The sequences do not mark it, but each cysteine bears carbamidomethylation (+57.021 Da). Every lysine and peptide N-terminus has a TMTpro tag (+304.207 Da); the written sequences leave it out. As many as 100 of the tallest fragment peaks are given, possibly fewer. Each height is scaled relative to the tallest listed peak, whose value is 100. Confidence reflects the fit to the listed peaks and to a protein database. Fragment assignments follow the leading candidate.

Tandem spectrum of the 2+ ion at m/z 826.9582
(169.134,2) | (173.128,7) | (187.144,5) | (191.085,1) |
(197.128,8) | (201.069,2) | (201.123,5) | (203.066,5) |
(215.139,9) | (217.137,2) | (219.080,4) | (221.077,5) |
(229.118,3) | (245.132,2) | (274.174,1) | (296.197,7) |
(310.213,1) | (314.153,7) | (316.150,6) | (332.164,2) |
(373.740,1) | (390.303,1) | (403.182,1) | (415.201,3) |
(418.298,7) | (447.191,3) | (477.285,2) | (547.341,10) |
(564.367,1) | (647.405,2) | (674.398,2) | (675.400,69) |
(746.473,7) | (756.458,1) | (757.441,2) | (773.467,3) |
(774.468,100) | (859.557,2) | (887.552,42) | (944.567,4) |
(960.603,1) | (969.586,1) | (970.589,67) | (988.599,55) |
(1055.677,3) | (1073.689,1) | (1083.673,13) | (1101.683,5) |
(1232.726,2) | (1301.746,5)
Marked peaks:
173.128	int(SL-CO)
187.144	int(IT-CO)
191.085	int(MS-CO)
197.128	int(IT-H2O)
201.069	int(MS-H2O)
201.123	int(SL)
203.066	y2-H2O
215.139	int(IT)
217.137	int(LM-CO)
219.080	int(MS)
221.077	y2
229.118	int(LD)
245.132	int(LM)
314.153	int(LMS-H2O)
316.150	y3-H2O
332.164	int(LMS)
390.303	a1
403.182	y4-H2O
418.298	b1
447.191	int(MSLD)
547.341	b2
647.405	a3
675.400	b3
746.473	a4
756.458	b4-H2O
757.441	b4-NH3
774.468	b4
859.557	a5
887.552	b5
960.603	a6
970.589	b6-H2O
988.599	b6
1073.689	a7
1083.673	b7-H2O
1101.683	b7
1232.726	b8
1301.746	b9-H2O
Assignment: LEQVITLMSLDS, probability 99%
Modified residues: only the fixed ones | Formula: C66[13C]7H126N14[15N]2O24S | Calculated mass: 1651.9027 Da | Intensity explained: 94% | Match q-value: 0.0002 | Neutral mass: 1651.902 Da | Order not shown by the fragments: S9-L10, D11-S12

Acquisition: organism=Rattus norvegicus. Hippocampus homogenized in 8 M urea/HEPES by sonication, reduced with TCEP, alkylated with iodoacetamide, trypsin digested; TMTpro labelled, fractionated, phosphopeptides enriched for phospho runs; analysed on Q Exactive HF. The enzyme used for digestion was trypsin. The experiment used Q Exactive HF as its mass spectrometer.